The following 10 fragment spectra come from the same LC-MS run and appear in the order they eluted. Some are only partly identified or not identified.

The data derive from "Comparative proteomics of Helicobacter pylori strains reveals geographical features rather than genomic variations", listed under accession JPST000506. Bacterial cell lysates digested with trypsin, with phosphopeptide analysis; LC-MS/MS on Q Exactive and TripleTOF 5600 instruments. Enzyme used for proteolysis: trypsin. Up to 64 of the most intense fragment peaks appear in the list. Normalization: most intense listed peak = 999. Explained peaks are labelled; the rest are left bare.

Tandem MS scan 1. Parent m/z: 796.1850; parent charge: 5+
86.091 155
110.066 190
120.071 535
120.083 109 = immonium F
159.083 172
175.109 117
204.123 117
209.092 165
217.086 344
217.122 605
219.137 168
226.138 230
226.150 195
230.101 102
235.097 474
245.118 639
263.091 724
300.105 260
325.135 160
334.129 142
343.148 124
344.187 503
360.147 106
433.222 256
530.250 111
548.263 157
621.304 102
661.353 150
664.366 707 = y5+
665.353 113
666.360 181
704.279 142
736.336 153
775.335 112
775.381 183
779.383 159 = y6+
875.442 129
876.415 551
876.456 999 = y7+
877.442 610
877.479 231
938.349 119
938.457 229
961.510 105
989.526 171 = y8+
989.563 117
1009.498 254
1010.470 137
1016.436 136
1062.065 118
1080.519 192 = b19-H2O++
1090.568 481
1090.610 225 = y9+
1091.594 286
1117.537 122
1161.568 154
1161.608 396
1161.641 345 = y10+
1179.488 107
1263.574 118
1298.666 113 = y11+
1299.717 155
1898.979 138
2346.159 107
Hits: {"FDAPFVLQSFC[+57.0215]HTAAYPKPSDVSLHATLPS[+27.9949]FITQR": "35%"}

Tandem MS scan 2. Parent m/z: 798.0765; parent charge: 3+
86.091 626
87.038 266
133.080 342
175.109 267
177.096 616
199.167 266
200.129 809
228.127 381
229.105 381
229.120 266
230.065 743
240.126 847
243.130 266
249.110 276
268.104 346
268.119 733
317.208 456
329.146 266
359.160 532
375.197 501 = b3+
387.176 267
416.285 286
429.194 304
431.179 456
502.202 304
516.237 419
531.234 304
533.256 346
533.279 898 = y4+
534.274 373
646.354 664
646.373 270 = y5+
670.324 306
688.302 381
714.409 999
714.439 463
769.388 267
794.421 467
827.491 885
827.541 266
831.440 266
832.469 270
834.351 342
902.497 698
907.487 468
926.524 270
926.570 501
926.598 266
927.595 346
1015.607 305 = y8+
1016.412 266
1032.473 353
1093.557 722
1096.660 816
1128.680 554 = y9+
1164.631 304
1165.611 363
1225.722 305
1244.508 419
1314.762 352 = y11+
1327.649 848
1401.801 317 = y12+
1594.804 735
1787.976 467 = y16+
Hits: {"NLFETSGLESGELLAK[+57.0215]LPFNR": "40%"}

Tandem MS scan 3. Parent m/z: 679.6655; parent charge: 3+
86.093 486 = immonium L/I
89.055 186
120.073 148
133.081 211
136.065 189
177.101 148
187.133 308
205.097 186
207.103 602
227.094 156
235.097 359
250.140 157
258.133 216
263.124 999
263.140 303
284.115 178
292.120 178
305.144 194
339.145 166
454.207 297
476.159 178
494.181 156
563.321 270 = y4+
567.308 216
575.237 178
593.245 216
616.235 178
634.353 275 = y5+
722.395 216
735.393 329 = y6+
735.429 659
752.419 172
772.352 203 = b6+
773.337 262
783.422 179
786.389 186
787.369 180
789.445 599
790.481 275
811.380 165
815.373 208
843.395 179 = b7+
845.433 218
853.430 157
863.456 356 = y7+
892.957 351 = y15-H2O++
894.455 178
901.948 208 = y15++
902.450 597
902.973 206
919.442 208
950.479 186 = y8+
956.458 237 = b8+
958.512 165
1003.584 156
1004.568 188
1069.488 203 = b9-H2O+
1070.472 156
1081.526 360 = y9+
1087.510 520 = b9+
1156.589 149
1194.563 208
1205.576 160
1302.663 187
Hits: {"SFTEIH[+57.0215]ALMSQTAQLFR": "40%", "[+57.0215]-SFTEIHALMSQTAQLFR": "15%", "SFTE[+57.0215]IHALMSQTAQLFR": "10%", "SFTE[+57.0215]IHALMSQTAQIFR": "10%"}

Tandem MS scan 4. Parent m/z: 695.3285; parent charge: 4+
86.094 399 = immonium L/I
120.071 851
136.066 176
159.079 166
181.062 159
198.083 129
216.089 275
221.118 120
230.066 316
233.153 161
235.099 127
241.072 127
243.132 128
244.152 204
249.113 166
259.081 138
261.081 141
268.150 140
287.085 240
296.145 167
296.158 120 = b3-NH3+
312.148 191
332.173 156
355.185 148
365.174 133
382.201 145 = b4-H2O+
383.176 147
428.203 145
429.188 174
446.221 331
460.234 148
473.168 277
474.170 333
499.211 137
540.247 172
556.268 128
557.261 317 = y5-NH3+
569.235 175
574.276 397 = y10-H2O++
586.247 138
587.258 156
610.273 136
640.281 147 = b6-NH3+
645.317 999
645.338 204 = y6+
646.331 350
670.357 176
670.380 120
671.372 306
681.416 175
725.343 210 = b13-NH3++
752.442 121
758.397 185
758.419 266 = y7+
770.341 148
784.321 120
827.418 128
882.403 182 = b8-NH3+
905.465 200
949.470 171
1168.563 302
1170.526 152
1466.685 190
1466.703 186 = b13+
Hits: {"QALSQEEIQN[-17.0265]KVDFMEFLAQNNAK": "15%", "QALSQEEIQ[-17.0265]NKVDFMEFLAQNNAK": "10%", "Q[-17.0265]ALSQEEIQNKVDFMEFLAQNNAK": "5%", "QALSQ[-17.0265]EEIQNKVDFMEFLAQNNAK": "5%"}
Too few site-determining ions to place the modification firmly.

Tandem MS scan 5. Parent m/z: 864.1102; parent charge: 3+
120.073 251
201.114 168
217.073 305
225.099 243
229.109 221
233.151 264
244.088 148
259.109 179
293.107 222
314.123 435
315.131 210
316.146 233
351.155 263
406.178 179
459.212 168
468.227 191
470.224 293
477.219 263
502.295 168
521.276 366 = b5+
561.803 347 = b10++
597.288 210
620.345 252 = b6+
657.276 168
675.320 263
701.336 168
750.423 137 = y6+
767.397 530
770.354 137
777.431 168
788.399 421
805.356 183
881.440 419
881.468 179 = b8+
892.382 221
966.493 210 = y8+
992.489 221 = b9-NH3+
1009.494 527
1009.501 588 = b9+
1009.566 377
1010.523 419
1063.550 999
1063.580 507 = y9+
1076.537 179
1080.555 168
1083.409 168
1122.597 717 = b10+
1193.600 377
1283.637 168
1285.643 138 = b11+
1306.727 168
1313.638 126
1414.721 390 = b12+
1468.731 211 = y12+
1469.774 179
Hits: {"VGH[+57.0215]LGVFNQIYEIPTDTFLLEK": "30%"}

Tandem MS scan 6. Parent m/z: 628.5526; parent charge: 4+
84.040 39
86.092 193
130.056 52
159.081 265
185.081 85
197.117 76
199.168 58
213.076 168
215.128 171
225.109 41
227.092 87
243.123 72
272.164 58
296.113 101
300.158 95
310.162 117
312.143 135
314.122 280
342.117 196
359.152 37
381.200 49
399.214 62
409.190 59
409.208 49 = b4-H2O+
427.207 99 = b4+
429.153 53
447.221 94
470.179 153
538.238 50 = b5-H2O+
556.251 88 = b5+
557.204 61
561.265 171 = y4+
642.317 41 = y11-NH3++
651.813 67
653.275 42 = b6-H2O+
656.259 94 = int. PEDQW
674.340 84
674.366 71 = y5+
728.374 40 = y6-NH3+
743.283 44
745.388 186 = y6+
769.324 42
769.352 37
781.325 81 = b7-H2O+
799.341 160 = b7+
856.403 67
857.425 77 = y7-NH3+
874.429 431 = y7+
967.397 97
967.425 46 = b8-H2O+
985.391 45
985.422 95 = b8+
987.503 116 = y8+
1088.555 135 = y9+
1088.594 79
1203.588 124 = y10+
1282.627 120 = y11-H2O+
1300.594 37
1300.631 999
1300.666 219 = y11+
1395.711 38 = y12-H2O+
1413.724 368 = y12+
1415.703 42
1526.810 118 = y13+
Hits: {"ELSPEDQWLLPDTIEAINHYK": "75%"}

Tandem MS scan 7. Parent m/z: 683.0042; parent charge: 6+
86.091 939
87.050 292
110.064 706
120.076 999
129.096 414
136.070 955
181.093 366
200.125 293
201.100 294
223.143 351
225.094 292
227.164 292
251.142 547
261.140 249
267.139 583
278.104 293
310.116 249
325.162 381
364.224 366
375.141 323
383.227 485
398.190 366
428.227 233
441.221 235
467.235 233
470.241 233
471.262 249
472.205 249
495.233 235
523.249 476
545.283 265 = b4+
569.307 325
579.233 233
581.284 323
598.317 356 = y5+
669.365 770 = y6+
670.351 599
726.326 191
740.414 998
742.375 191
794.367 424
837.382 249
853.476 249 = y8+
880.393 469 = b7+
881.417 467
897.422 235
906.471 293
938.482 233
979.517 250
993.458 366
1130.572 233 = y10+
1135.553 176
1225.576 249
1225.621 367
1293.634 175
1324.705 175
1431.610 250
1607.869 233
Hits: {"FFLHYGDM[+15.9949]TDSSNLIHLIATTKPTEIYNLAAQSHVK via the M+1 peak": "45%", "FFLHYGDM[+15.9949]TDSSN[+0.9840]LIHLIATTKPTEIYNLAAQSHVK": "10%"}
Deamidation and a 13C precursor both add about 1 Da.

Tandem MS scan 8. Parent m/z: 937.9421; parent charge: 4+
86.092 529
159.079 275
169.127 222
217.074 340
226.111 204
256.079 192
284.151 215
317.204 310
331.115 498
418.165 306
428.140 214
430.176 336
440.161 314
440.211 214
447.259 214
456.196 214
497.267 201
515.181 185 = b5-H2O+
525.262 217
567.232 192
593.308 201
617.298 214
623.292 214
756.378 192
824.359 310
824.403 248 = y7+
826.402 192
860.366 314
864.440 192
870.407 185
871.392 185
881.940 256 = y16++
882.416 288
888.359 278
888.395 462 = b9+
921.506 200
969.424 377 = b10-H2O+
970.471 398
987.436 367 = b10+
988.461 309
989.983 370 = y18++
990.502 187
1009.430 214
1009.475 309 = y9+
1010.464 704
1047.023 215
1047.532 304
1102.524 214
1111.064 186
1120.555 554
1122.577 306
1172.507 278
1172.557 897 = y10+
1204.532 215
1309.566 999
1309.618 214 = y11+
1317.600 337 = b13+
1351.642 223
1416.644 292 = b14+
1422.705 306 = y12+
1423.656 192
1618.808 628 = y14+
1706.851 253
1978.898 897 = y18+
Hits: {"N[+0.9840]GSWSQGGLVSENVLQISEGSPVLHYGQAC[+57.0215]FEGLK": "40%", "N[+0.9840]GSWSQGGLVSENVLQLSEGSPVLHYGQAC[+57.0215]FEGLK": "40%"}
I/L variants: identical fragment masses.

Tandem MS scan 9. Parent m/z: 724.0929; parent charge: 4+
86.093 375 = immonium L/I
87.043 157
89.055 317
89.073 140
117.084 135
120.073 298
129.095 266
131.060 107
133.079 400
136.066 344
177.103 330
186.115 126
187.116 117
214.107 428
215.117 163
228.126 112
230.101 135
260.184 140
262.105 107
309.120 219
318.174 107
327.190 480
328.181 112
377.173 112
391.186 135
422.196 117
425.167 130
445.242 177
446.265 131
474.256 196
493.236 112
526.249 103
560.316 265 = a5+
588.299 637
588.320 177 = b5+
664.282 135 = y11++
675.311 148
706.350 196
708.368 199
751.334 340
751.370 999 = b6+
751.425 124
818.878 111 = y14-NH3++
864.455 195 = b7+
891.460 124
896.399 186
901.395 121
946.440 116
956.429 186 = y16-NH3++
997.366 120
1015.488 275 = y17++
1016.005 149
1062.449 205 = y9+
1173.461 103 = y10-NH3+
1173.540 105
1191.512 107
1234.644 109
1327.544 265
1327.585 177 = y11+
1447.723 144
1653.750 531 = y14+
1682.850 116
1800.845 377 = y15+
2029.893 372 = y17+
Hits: {"[+57.0215]-VGIFNYITQFVNIHQDEEDENALK": "25%"}

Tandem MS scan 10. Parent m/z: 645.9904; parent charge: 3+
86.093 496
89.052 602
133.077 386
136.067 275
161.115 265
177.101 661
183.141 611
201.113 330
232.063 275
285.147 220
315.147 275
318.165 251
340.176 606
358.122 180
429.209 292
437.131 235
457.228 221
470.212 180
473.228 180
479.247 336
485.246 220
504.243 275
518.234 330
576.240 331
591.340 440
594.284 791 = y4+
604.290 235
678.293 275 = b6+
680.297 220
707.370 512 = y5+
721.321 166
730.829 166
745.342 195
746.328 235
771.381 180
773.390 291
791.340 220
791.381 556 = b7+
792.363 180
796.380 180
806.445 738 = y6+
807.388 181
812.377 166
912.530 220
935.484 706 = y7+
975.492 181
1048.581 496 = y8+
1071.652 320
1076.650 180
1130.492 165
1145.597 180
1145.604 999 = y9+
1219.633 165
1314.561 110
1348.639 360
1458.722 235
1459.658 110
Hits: {"AC[+57.0215]EFLGIPLEVLD[+57.0215]FQK": "25%", "AC[+57.0215]EFLGIPLEVLDFQK[+57.0215]": "15%"}
Too few site-determining ions to place the modification firmly.